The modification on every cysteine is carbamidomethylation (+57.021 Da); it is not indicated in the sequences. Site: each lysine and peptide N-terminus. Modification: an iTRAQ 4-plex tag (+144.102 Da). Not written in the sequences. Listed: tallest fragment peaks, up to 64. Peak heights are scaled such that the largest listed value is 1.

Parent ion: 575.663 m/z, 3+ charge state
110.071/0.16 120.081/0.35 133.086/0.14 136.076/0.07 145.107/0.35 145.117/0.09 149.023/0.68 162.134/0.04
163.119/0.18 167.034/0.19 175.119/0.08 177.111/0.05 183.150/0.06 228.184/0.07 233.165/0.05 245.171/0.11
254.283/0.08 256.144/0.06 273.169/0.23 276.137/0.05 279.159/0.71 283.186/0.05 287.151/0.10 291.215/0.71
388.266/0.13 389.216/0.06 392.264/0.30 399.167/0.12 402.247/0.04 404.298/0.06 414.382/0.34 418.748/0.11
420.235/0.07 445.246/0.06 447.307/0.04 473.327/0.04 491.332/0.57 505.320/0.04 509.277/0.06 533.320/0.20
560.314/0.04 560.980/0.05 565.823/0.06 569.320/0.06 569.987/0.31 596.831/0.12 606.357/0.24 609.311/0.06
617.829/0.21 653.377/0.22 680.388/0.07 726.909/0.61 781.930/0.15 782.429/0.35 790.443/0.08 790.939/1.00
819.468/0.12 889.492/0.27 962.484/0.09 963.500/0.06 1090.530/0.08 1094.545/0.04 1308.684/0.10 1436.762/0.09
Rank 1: QFLFRPWDVTK
Chance of being right: 0.99
PTMs: only the fixed ones; Chemical formula: C78[13C]6H125N19[15N]2O18; Explained intensity: 49%; Protein match: Ubiquitin-like modifier-activating enzyme 1 (UBA1, P22314); Protein positions: 516-526; Organism: Homo sapiens; Precursor neutral mass: 1723.967 Da; Order taken from the database: P6-W7
Peak labels: y1 (291.215), y10^2+ (726.909), y3 (491.332), immonium F (120.081), cleaved tag (145.107), precursor-17^3+ (569.987), y2 (392.264), y6 (889.492), y4 (606.357), b1 (273.169), y9^2+ (653.377), b8^2+ (617.829), b3 (533.320), internal PWD (399.167), y8^2+ (596.831), b5-17 (819.468), b5^2+ (418.748), a1 (245.171), b4 (680.388), b2 (420.235), y6^2+ (445.246), b8-17^2+ (609.311), b7^2+ (560.314), a3 (505.320), y3-18 (473.327)

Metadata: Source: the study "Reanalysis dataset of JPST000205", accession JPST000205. Material from Homo sapiens was analysed. Recorded for this sample: strain: HCT116; material: cells; health: colorectal cancer; itraq mix: metastatic clone (116, 117) vs non-metastatic parent clone (114, 115). Proteins were subjected to digestion with trypsin. Acquisition was done on LTQ Orbitrap Velos.